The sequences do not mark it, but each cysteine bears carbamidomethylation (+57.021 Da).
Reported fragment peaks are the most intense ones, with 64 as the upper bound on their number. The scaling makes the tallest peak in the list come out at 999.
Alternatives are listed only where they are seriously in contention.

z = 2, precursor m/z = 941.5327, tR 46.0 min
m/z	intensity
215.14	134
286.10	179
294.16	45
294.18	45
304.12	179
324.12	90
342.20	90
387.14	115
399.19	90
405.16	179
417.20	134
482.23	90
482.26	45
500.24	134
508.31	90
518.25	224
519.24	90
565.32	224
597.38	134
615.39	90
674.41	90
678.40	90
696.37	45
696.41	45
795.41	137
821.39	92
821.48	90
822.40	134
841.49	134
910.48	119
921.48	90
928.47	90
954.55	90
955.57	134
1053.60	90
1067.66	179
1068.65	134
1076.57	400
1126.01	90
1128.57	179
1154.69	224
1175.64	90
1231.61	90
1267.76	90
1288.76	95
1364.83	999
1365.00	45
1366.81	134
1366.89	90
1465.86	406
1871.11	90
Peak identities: 294.18 -> y2 | 508.31 -> y4 | 565.32 -> y5 | 841.49 -> y7 | 954.55 -> y8 | 1067.66 -> y9 | 1154.69 -> y10 | 1267.76 -> y11 | 1364.83 -> y12 | 1465.86 -> y13 | 304.12 -> b3 | 417.20 -> b4 | 518.25 -> b5 | 674.41 -> y12-NH3(2+) | 286.10 -> b3-H2O | 399.19 -> b4-H2O | 500.24 -> b5-H2O | 910.48 -> b9-H2O | 215.14 -> internal-IT
First choice: SSEITPLSLLYIGTIFK
Reliability: 99%
Mass error: +0.5 ppm | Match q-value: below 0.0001 | Stretches of unproven order: S1-E3, Y11-I12, T14-I15, F16-K17

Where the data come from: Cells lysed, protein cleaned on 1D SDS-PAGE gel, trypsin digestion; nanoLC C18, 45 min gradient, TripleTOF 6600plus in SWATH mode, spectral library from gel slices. Experimental condition: organism: Schwanniomyces etchellsii; strain: CECT 11406; material: yeast cells. The protease here was trypsin. Measured on TripleTOF 6600+.